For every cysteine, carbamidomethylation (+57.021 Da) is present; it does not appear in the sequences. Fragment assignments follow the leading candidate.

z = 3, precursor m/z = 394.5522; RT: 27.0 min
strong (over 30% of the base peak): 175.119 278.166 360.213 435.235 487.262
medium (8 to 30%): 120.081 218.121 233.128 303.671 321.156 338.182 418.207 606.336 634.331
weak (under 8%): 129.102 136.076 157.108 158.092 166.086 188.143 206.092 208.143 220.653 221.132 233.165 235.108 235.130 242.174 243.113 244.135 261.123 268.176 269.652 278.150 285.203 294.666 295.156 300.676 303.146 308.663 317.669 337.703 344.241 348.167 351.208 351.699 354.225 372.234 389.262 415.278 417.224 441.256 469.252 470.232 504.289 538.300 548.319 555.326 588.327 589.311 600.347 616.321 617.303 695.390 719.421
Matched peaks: 175.12 y1; 338.18 y2; 435.24 y3; 218.12 y3^2+; 548.32 y4; 695.39 y5; 285.20 b2; 372.23 b3; 487.26 b4; 244.14 b4^2+; 634.33 b5; 317.67 b5^2+; 157.11 y1-H2O; 158.09 y1-NH3; 321.16 y2-NH3; 417.22 y3-H2O; 418.21 y3-NH3; 268.18 b2-NH3; 354.23 b3-H2O; 469.25 b4-H2O; 470.23 b4-NH3; 235.13 b4-H2O^2+; 616.32 b5-H2O; 617.30 b5-NH3; 308.66 b5-H2O^2+; 344.24 a3; 606.34 a5; 233.13 internal-PY-CO; 261.12 internal-PY; 120.08 immonium F; 136.08 immonium Y
ID: RKSDFIPYR
Confidence: high
Other candidates: n/a
Formula: C54H84N16O14
Error: -0.4 ppm
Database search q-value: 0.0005
Protein match: Kinesin-like protein KIF1C (KIF1C, O43896)
Residues: 293-301
Species: Homo sapiens
Precursor neutral mass: 1180.635 Da

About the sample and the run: The protein sample was treated with trypsin for digestion. Instrument used: Orbitrap Fusion.